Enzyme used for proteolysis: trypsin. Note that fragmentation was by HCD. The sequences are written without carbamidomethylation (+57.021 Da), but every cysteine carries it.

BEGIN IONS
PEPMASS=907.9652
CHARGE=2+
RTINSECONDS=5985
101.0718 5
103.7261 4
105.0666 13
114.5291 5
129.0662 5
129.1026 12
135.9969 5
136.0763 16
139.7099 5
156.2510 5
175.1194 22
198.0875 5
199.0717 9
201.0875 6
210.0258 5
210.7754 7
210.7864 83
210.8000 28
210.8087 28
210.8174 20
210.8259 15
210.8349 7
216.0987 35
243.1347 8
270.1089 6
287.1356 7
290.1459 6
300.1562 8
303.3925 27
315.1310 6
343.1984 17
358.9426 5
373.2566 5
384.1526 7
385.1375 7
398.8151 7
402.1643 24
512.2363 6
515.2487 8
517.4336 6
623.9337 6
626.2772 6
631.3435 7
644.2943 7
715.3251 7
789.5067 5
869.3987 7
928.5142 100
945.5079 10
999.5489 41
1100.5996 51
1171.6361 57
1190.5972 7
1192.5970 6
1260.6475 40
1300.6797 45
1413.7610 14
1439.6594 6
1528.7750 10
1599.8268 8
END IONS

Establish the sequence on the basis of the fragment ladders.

Since the precursor at m/z 907.9652 has charge 2+, its neutral mass is 1813.916 Da.

y series, read from the C-terminus, beginning at water plus a proton (19.018):
y1 175.1194: +156.1016 = R
y3 373.2566: +198.1372 = a gap consistent with V + V
y5 631.3435: +258.0869 = a gap consistent with E + E
y(n) 928.5142: +297.1707 = a stretch of undetermined residues
y(n) 999.5489: +71.0347 = A
y(n) 1100.5996: +101.0507 = T
y(n) 1171.6361: +71.0365 = A
y(n) 1300.6797: +129.0436 = E
y(n) 1413.7610: +113.0813 = L/I
y(n) 1599.8268: +186.0658 = a gap consistent with W, or A + D, or E + G
Last y ion to MH+: 215.10 = a gap consistent with N + T, or Q + S

b ladder, read from the N-terminal end, beginning with a proton (1.007):
b2 216.0987: +215.0914 = a gap consistent with N + T, or Q + S
b3 287.1356: +71.0369 = A
b4 402.1643: +115.0287 = D
b5 515.2487: +113.0844 = L/I
b6 644.2943: +129.0456 = E
b7 715.3251: +71.0308 = A

From these steps alone: [215.0914 Da]ADLEATA[297.1707 Da][258.0869 Da][198.1372 Da]R. L is written for L/I.

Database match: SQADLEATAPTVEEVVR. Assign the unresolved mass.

215.0914 = SQ (calculated 215.091)
297.1707 = PTV (calculated 297.169)
258.0869 = EE (calculated 258.085)
198.1372 = VV (calculated 198.137)
Calculated mass 1813.906 Da; observed 1813.916 Da.

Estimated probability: 99%
Ions assigned: 101.0718 (Imm-Q), 175.1194 (y1), 198.0875 (b2-H2O), 199.0717 (b2-NH3), 201.0875 (int. EA), 216.0987 (b2), 243.1347 (int. LE), 270.1089 (b3-NH3), 287.1356 (b3), 300.1562 (int. ADL), 315.1310 (int. QAD), 373.2566 (y3), 384.1526 (b4-H2O), 385.1375 (b4-NH3), 402.1643 (b4), 515.2487 (b5), 626.2772 (b6-H2O), 631.3435 (y5), 644.2943 (b6), 715.3251 (b7), 869.3987 (b9-H2O), 928.5142 (y8), 999.5489 (y9), 1100.5996 (y10), 1171.6361 (y11), 1300.6797 (y12), 1413.7610 (y13), 1599.8268 (y15)